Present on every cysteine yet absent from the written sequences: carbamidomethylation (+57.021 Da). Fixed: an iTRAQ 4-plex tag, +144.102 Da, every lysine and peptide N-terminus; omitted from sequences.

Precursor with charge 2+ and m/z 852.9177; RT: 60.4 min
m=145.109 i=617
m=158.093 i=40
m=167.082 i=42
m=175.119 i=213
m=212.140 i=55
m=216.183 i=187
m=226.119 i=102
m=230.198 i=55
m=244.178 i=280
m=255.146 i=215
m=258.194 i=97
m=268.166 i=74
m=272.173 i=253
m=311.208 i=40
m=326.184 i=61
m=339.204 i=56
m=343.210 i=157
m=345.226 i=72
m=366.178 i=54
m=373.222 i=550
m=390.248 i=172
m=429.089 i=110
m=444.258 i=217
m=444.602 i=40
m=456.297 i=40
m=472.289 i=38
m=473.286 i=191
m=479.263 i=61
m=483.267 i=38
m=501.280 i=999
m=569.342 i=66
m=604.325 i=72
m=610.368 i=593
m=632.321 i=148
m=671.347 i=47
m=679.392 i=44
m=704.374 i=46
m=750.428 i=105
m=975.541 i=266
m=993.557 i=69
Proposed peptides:
- VEQMPQAS[Phospho]PGLAPR (confidence 0.99)
Modifications: phosphorylation on S8; Theoretical neutral mass: 1703.8188 Da; Matched intensity: 82%; Backbone bonds with an ion: 9 of 13; Organism: Homo sapiens; Order not fixed by the main ion series: P5-S8, P9-G10
Fragment ions: b3 (501.280), intact tag (145.109), y6 (610.368), b2 (373.222), b1 (244.178), y10-H3PO4 (975.541), y2 (272.173), y2-NH3 (255.146), y1 (175.119), a3 (473.286), a1 (216.183), y3 (343.210), b4 (632.321), y8-H3PO4 (750.428), int(PQ) (226.119), int(PGL) (268.166), a2 (345.226), a4 (604.325), y3-NH3 (326.184), int(PGLA) (339.204), y7-H3PO4 (679.392), y1-NH3 (158.093), y4 (456.297), b3-H2O (483.267)

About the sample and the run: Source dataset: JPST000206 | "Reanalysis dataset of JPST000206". Sample source (organism): Homo sapiens. Experimental condition: strain: HCT116; material: cells; extract: IMAC phosphopeptide enrichment; itraq mix: metastatic clone (116, 117) and non-metastatic parent clone (114, 115). Enzymatic digestion was performed using trypsin. Spectrometer: LTQ Orbitrap Velos.